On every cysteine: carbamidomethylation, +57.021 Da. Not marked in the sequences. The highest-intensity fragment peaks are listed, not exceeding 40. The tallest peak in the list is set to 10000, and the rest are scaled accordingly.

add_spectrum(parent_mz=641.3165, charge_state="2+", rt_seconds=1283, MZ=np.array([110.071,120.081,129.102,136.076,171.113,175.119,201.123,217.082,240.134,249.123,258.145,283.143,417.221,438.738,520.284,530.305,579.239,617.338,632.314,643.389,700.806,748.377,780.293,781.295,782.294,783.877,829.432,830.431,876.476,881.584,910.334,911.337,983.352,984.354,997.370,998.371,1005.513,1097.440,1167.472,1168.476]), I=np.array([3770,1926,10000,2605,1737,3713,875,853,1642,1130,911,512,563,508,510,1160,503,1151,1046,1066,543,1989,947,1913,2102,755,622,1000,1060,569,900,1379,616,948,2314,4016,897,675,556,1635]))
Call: EFEKMNQSLR (prob. 0.99)
PTMs: none; Formula: C54H88N16O18S; Theoretical neutral mass: 1280.6183 Da; Mass error: +0.1 ppm; Bond coverage: 5 of 9; Residues whose order the peaks leave open: E1-F2, N6-L9
Assignments: y1 at 175.12 | y6 at 748.38 | F immonium at 120.08 | y5 at 617.34 | a2 at 249.12 | y7 at 876.48 | prec-H2O++ at 632.31 | y8 at 1005.51 | y7++ at 438.74

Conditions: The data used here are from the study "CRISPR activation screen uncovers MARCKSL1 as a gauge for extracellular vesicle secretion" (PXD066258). Sample origin: Homo sapiens. enzyme=trypsin. Ion dissociation was performed by HCD.